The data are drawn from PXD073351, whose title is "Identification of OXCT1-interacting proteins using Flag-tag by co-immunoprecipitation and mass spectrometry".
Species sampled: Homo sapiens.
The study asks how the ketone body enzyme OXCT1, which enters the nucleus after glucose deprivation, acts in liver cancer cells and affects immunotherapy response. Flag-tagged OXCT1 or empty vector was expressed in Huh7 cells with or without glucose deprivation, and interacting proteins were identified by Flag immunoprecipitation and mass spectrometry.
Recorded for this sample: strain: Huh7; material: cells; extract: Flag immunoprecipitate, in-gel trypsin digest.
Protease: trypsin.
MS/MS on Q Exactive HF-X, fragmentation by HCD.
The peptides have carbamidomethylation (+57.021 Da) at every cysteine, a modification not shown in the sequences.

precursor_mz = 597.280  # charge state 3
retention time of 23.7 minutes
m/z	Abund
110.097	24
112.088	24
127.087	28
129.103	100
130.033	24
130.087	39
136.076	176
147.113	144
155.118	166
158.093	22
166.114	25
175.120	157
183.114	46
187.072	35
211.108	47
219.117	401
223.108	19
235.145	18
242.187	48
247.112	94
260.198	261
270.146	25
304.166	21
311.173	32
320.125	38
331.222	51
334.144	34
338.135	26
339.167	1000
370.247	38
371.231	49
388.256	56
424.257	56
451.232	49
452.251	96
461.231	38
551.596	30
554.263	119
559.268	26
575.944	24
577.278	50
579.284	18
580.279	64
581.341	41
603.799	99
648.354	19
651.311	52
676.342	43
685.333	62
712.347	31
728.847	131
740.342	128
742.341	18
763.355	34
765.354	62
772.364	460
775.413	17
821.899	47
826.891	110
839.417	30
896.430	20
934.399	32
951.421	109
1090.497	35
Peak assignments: no ion series assigned
Proposed peptides: no confident match